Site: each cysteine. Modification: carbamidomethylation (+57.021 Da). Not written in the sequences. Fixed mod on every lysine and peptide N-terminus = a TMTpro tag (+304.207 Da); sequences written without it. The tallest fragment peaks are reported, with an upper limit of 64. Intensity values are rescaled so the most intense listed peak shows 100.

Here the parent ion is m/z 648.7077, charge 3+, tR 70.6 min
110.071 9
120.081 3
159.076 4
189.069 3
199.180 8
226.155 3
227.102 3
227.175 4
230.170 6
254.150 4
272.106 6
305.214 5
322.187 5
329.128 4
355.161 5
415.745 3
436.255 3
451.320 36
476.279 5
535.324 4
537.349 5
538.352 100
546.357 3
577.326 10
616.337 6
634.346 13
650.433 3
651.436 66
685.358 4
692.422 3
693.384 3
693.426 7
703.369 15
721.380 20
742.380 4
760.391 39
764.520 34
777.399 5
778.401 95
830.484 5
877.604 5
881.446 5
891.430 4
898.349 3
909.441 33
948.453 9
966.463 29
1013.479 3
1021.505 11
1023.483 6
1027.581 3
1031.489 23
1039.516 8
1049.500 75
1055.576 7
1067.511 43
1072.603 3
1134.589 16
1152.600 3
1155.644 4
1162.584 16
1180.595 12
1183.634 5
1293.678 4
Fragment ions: 451.32 is y1 +K | 538.35 is y2 +S | 651.44 is y3 +I | 764.52 is y4 +L | 877.60 is y5 +L | 476.28 is b3 +GGG | 577.33 is b4 +T | 634.35 is b5 +G | 721.38 is b6 +S | 778.40 is b7 +G | 909.44 is b8 +M | 966.46 is b9 +G | 1067.51 is b10 +T | 1180.60 is b11 +L | 1293.68 is b12 +L | 616.34 is b5-H2O | 703.37 is b6-H2O | 760.39 is b7-H2O | 891.43 is b8-H2O | 948.45 is b9-H2O | 1049.50 is b10-H2O | 1162.58 is b11-H2O | 693.38 is a6 | 881.45 is a8 | 1039.52 is a10 | 1152.60 is a11 | 159.08 is internal-GT | 189.07 is internal-GM | 199.18 is internal-LL-CO | 227.18 is internal-LL | 305.21 is cleaved tag
Proposed peptides:
1) GGGTGSGMGTLLISK 0.99
Matched intensity: 80%
Backbone bonds with an ion: 12 of 14
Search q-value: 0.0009
Termini: one end was not made by the enzyme
Order not fixed by the main ion series: G1-G3

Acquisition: The sample was obtained from Rattus norvegicus. Digestion was done with trypsin. Data were collected on Q Exactive HF.